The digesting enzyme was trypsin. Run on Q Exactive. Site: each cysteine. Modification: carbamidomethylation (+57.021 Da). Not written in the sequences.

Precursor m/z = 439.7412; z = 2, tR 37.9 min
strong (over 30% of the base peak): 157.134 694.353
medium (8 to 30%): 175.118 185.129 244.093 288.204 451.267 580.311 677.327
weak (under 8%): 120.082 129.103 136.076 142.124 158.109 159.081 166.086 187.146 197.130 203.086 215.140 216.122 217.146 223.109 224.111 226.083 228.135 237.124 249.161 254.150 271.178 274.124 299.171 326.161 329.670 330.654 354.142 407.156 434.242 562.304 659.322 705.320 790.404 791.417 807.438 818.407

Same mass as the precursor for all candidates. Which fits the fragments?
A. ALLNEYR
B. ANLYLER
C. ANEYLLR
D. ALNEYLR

D, ALNEYLR.

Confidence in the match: 99%
Ion assignments: imm. Y = 136.076 | a2 = 157.134 | y1 = 175.118 | b2 = 185.129 | int(NE-H2O) = 226.083 | int(LN) = 228.135 | int(NE) = 244.093 | a3 = 271.178 | y2 = 288.204 | b3 = 299.171 | int(NEY) = 407.156 | y3-NH3 = 434.242 | y3 = 451.267 | y4-H2O = 562.304 | y4 = 580.311 | y5-NH3 = 677.327 | y5 = 694.353 | y6-NH3 = 790.404 | y6 = 807.438